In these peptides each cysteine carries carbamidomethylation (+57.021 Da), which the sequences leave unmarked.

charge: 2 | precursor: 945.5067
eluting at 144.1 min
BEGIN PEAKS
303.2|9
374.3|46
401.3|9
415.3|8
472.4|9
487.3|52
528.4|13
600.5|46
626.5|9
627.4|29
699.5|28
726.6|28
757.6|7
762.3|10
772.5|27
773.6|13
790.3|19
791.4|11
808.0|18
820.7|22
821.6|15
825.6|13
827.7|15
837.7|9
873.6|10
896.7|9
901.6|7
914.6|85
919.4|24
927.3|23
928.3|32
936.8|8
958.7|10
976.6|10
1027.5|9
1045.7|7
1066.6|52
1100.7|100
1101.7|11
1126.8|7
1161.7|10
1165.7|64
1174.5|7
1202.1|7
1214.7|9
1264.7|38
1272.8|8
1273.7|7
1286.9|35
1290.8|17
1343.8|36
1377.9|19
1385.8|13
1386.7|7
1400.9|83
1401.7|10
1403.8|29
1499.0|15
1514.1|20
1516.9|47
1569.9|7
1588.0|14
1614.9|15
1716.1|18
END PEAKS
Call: FQTLGGWWSQVLLAQR (prob. 99%)
PTMs: none | Organism: Bacillus subtilis
Explained peaks: 1100.7 is y9; 914.6 is y8; 1400.9 is y12; 487.3 is y4; 1516.9 is b13; 374.3 is y3; 600.5 is y5; 1343.8 is y11; 1286.9 is y10; 1403.8 is b12; 699.5 is y6; 772.5 is b7-H2O; 1514.1 is y13; 808.0 is y14++; 1716.1 is b15; 1290.8 is b11; 1499.0 is b13-H2O; 827.7 is y7; 1614.9 is y14; 1588.0 is b14; 773.6 is b7-H2O M+1; 1385.8 is b12-H2O; 1101.7 is y9 M+1; 1401.7 is y12 M+1; 976.6 is b8; 896.7 is y8-H2O; 472.4 is b4-H2O; 303.2 is y2; 936.8 is prec-H2O++; 1272.8 is b11-H2O; 1569.9 is b14-H2O; 1174.5 is b10-NH3; 757.6 is y13++; 1045.7 is b9-H2O

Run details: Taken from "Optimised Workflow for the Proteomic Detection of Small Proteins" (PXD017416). The sample was taken from Bacillus subtilis subsp. subtilis str. 168. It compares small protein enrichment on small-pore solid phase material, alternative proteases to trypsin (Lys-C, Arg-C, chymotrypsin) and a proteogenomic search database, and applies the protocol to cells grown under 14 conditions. Experimental condition: strain: 168 trp+; material: cells; extract: trypsin digest; method: LTQ Orbitrap Elite, CID. Proteolytic enzyme: trypsin. The method of fragmentation was CID. Fragment tolerance: 0.5 m/z.